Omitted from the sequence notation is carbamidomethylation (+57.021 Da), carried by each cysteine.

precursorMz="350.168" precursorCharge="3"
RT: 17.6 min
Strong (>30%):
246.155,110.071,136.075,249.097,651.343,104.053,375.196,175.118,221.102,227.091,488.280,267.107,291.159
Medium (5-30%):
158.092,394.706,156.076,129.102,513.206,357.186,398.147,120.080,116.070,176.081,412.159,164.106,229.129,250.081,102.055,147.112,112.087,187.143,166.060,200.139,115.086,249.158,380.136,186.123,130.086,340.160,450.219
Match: MEHYLEAR
How sure: 0.99
Modifications: none
Calculated monoisotopic mass: 1047.4808 Da
Share of listed intensity explained: 69%
Backbone bonds with an ion: 6 of 7
Protein: malate synthase (DASC09_059670, A0AAV5QUM3)
Precursor neutral mass: 1047.482 Da
Identified fragments:
  246.155 y_2
  110.071 immonium H
  136.075 immonium Y
  249.097 internal EH-H2O
  651.343 y_5
  104.053 immonium M
  375.196 y_3
  175.118 y_1
  488.280 y_4
  267.107 internal EH
  158.092 y_1-NH3
  394.706 y_6++
  357.186 y_3-H2O
  398.147 b_3
  229.129 y_2-NH3
  102.055 immonium E
  112.087 immonium R-NH3
  380.136 b_3-H2O
  450.219 y_7-H2O++

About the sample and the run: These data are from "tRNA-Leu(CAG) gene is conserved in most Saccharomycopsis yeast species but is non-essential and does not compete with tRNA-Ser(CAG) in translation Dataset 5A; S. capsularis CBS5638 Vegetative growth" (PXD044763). Sampled organism(s): Saccharomycopsis capsularis. Sample conditions: strain: CBS5638; material: cells; time: 3 days (vegetative growth); medium: YPD agar. The enzyme used for digestion was trypsin. MS/MS on Q Exactive, fragmentation by HCD.